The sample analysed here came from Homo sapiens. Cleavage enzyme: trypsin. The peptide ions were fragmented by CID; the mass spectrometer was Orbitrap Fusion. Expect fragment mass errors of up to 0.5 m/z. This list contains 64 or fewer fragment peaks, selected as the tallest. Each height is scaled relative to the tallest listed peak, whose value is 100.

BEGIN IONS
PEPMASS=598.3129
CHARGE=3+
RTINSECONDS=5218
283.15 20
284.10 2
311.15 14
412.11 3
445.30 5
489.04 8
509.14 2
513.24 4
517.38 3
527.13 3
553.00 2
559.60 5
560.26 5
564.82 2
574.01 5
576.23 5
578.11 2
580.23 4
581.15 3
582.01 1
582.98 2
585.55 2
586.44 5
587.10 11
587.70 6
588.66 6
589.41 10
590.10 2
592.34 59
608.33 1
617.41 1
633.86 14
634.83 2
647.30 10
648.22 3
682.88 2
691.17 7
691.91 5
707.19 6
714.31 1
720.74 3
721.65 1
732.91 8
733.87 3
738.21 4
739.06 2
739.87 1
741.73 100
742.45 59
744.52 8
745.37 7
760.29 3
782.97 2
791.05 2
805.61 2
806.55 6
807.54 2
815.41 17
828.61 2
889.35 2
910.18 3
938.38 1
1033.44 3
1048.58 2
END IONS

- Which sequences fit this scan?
  YFTDAGLK(+8)ELSDFLR(+10) (0.99)

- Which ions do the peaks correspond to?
  m/z 283.15: a2
m/z 311.15: b2
m/z 412.11: b3
m/z 489.04: y13-H2O+++
m/z 513.24: y8++
m/z 517.38: b9++
m/z 527.13: b4
m/z 560.26: y4
m/z 574.01: b10++
m/z 580.23: b5-H2O
m/z 589.41: y10-H2O++
m/z 592.34: precursor-H2O+++
m/z 633.86: y11++
m/z 647.30: y5
m/z 648.22: y5 M+1
m/z 732.91: y13-H2O++
m/z 741.73: y13++
m/z 760.29: y6
m/z 815.41: y14++
m/z 1033.44: b9

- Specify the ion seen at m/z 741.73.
  Peak at m/z 741.73, assigned y13++: the last 13 residues (TDAGLKELSDFLR), charge 2+.

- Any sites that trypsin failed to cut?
  No missed sites.

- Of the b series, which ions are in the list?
  b2, b3, b4, b9 and b10.

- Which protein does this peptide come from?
  eIF5-mimic protein 1 (BZW2, Q9Y6E2), residues 233 to 247.